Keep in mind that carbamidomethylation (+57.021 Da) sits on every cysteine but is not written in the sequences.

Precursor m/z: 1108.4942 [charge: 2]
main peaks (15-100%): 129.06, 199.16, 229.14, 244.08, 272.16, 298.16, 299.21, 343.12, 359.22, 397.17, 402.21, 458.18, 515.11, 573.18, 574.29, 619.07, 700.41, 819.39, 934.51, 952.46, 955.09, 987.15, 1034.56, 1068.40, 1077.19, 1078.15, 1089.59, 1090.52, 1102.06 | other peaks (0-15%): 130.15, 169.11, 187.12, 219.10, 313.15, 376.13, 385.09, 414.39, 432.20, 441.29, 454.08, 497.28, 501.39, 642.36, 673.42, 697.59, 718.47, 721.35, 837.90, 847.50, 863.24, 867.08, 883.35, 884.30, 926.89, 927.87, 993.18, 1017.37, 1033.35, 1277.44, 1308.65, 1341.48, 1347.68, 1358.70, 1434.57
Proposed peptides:
1. GGEVEFVSADQVDYM(+15.99)DVSPR	0.90
Mods: oxidation on M15; Mass error: -0.0 ppm; Cleavages seen: 7 of 19; Precursor neutral mass: 2214.974 Da; Residues the ladder does not order: G1-E3, E5-D13, Y14-M15, P19-R20
Peak identities: b3 (244.08); y2 (272.16); b4 (343.12); y3 (359.22); b5-H2O (454.08); y4 (458.18); y5 (573.18); y7 (883.35); y17 2+ (987.15)

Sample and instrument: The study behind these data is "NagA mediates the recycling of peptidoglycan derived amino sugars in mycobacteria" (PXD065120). Origin (species): Mycolicibacterium smegmatis. The sample: material: whole cells; medium: Middlebrook 7H9; time: mid-exponential phase (OD600 0.8); genotype: nagA deletion mutant. Digestion enzyme: trypsin. MS/MS acquired on Orbitrap Fusion. Expect fragment mass errors of up to 0.5 m/z.